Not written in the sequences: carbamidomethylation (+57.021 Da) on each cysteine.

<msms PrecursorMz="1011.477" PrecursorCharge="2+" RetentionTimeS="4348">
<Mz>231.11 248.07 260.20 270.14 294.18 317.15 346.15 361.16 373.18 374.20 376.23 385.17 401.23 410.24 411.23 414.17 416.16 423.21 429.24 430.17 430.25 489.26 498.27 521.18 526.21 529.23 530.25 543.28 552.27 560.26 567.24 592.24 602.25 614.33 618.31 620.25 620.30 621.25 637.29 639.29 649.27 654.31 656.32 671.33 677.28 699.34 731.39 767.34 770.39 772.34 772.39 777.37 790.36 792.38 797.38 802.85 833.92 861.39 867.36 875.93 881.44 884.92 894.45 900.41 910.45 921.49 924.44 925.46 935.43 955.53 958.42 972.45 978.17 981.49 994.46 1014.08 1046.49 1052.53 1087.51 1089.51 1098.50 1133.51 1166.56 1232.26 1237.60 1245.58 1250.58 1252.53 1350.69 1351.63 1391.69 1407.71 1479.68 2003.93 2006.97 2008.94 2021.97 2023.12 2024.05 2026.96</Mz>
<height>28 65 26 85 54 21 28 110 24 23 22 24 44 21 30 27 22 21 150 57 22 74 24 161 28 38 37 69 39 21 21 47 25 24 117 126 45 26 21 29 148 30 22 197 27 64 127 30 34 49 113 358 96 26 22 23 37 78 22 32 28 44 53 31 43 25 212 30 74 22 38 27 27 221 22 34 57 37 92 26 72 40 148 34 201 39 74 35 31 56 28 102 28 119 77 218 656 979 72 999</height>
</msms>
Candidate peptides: {"SDLINQTYYFPQEEFK": 0.99}
Bonds covered: 10 of 15 | Observed mass: 2020.939 Da | Residues the ladder does not order: S1-D2, P11-Q12, F15-K16
Fragment assignments:
777.37  y6
924.44  y7
671.33  b6
429.24  b4
772.39  b7
1087.51  y8
935.43  b8
1250.58  y9
1098.50  b9
543.28  b5
1351.63  y10
294.18  y2
910.45  y14++
552.27  y4
1245.58  b10
411.23  b4-H2O
654.31  b6-NH3
1479.68  y11

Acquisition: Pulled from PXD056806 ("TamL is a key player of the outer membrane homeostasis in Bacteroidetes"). Sample from Flavobacterium johnsoniae. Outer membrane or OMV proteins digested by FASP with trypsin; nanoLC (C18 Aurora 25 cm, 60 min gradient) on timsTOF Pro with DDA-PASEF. Sample conditions: medium: CYE medium. Digestion protease: trypsin. Mass spectrometer used: timsTOF Pro.